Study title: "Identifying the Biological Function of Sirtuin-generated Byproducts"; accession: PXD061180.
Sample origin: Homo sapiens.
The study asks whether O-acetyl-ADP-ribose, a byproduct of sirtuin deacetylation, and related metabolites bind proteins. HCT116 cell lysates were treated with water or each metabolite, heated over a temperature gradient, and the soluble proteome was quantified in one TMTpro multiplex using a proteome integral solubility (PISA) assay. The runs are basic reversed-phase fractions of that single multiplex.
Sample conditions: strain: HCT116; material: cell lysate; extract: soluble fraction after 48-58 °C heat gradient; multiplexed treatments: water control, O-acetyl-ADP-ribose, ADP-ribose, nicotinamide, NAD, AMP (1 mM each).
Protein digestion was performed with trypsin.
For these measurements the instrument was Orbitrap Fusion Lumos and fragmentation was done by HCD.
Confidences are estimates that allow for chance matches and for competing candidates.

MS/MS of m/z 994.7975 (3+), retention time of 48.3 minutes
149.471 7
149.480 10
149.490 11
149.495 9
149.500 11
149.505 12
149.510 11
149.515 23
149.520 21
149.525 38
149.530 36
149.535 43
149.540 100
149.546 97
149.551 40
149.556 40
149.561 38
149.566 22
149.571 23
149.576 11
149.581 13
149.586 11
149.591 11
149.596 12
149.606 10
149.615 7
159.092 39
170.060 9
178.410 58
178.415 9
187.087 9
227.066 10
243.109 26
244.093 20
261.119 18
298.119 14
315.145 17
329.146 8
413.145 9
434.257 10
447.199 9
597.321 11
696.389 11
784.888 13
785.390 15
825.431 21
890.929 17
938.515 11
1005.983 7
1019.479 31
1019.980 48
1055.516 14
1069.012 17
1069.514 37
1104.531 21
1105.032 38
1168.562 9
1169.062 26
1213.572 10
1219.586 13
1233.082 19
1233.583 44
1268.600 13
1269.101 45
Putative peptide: [+304.2071]-EYVELC[+57.0215]DAAGRPDQEVAQEAWQN (near certain, 99%)
Modifications: a TMTpro tag on the N-terminus and carbamidomethylation on C6; Molecular formula: C121[13C]7H193N33[15N]2O45S; Precursor error: -2.7 ppm; Share of listed intensity explained: 36%; Precursor neutral mass: 2981.371 Da; Stretches of unproven order: C6-D7, A8-R11, P12-D13, Q14-E15, Q22-N23
Ion assignments: W immonium (159.09) | y2-H2O (243.11) | y2-NH3 (244.09) | y2 (261.12) | int(AQE) (329.15) | b1 (434.26) | y3 (447.20) | b2 (597.32) | b3 (696.39) | b11^2+ (784.89) | b11^2+ iso1 (785.39) | b4 (825.43) | b13^2+ (890.93) | b5 (938.52) | b15^2+ (1019.48) | b15^2+ iso1 (1019.98) | b16^2+ (1069.01) | b16^2+ iso1 (1069.51) | b17^2+ (1104.53) | b17^2+ iso1 (1105.03) | b18^2+ (1168.56) | b7 (1213.57) | b19^2+ (1233.08) | b19^2+ iso1 (1233.58) | b20^2+ (1268.60)